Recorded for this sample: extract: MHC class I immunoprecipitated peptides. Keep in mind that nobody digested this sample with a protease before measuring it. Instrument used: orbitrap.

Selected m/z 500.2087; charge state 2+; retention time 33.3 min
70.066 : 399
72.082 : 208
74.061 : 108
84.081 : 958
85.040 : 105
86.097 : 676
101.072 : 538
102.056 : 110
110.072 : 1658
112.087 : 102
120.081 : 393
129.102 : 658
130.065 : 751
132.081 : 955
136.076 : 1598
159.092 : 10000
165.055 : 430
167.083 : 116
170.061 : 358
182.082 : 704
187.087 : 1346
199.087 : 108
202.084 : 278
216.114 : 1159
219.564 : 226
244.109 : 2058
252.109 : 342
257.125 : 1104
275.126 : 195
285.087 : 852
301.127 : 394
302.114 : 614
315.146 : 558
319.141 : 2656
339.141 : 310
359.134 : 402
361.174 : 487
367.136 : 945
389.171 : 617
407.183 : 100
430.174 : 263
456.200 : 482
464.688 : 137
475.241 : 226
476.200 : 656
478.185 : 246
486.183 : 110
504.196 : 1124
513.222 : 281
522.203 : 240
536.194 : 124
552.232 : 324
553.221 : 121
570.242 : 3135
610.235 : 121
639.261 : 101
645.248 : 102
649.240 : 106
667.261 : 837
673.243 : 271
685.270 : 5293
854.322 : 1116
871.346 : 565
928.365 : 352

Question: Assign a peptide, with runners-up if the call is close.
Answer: AGWDGGHHY [99%]

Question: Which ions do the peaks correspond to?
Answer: a2 101.072 | H immonium 110.072 | Y immonium 136.076 | W immonium 159.092 | y1 182.082 | int(GW-28) 216.114 | int(GW) 244.109 | int(GGH) 252.109 | int(HH) 275.126 | int(WD) 302.114 | b3 315.146 | y2 319.141 | int(GWD) 359.134 | int(DGGH) 367.136 | int(GGHH) 389.171 | b4 430.174 | y3 456.200 | y8(2+) 464.688 | y4 513.222 | y5 570.242 | y6-18 667.261 | y6 685.270 | y7 871.346 | y8 928.365

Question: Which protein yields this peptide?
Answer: Cdc42 effector protein 1 (CDC42EP1, Q00587), residues 323 to 331.

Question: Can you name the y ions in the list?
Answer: y1, y2, y3, y4, y5, y6, y7 and y8.

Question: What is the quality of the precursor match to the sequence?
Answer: By calculation the m/z is 500.2070, which means an error of +3.4 ppm.